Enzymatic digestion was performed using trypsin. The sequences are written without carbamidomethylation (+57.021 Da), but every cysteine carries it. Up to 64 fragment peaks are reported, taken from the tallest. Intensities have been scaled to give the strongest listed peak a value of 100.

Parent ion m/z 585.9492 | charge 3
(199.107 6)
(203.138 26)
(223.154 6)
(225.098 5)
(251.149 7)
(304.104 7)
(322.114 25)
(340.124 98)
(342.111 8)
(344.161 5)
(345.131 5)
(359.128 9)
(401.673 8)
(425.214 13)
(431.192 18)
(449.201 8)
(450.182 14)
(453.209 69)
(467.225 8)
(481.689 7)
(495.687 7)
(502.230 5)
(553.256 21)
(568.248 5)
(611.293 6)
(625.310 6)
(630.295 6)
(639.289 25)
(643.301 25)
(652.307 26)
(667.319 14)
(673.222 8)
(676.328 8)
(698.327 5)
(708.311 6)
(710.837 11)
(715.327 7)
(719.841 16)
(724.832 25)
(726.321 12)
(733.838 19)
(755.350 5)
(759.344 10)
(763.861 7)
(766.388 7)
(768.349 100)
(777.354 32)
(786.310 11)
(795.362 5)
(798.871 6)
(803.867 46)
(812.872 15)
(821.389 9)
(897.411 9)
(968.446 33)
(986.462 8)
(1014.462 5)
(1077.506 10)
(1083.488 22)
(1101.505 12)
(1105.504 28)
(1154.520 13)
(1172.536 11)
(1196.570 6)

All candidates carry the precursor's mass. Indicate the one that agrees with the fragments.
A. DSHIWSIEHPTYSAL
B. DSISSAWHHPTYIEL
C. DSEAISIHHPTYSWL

A, peptide DSHIWSIEHPTYSAL.

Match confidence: firm
Fragment annotation: 199.11: int PT, 203.14: y2, 223.15: int HI-CO, 225.10: int SH, 251.15: int HI, 322.11: b3-H2O, 340.12: b3, 425.21: a4, 449.20: int PTYS, 453.21: b4, 467.23: int SIEH, 553.26: b9++, 611.29: a5, 639.29: b5, 643.30: b11-H2O++, 652.31: b11++, 698.33: a6, 708.31: b6-H2O, 724.83: b12-H2O++, 726.32: b6, 733.84: b12++, 768.35: b13-H2O++, 777.35: b13++, 803.87: b14-H2O++, 812.87: b14++, 821.39: b7-H2O, 968.45: b8, 1077.51: a9, 1105.50: b9